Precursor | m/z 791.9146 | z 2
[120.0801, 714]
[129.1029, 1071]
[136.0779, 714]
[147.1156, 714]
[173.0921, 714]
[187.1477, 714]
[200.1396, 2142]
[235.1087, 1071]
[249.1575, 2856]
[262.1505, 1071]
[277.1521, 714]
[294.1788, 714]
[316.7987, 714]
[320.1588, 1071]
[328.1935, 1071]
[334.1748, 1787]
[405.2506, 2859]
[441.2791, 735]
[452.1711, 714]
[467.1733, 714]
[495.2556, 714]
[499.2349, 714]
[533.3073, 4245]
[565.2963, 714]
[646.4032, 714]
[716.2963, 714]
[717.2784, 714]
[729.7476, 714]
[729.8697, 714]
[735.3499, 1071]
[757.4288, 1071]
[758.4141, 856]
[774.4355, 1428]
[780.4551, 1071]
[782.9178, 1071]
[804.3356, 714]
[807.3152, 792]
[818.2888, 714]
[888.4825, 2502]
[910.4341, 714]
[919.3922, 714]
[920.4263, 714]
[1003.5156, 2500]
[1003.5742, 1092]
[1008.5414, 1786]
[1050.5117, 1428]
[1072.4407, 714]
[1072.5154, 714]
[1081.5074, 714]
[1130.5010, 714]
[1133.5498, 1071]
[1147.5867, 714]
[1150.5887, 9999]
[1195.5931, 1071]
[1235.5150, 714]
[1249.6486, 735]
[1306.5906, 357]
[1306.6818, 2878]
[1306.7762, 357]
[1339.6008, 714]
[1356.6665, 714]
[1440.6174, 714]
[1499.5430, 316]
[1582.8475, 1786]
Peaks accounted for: y1 +K at 147.12, y2 +F at 294.18, y5 +PAA at 533.31, y6 +L at 646.40, y7 +Q at 774.44, y8 +N at 888.48, y9 +D at 1003.52, y10 +F at 1150.59, y11 +V at 1249.65, y12 +G at 1306.68, b2 +IY at 277.15, b3 +G at 334.17, b9 at 1050.51, b10 +P at 1147.59, y1-H2O at 129.10, y7-NH3 at 757.43, y10-NH3 at 1133.55, b8-NH3 at 920.43, a2 at 249.16, p-H2O++ at 782.92, internal YGV at 320.16, Imm-F at 120.08, Imm-Y at 136.08
Top hit: IYGVFDNQLPAAFK [very strong, 99%]
Mods: none; Molecular formula: C76H111N17O20; Error: -2.8 ppm; Backbone bonds with an ion: 11 of 13; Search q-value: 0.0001; Precursor neutral mass: 1581.815 Da

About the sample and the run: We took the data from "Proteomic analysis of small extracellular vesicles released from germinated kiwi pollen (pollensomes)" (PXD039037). Sample species: Actinidia chinensis. Extracellular vesicles (pollensomes) were isolated from the medium of kiwi pollen germinated in vitro and profiled by proteomics. The aim was to characterise the vesicle proteome and its markers such as ALIX homolog. Experimental condition: material: extracellular vesicles from pollen; treatment: germinated pollen; medium: germination medium (10% sucrose, boric acid, calcium nitrate). The protein sample was treated with trypsin for digestion. Data were collected on TripleTOF 6600.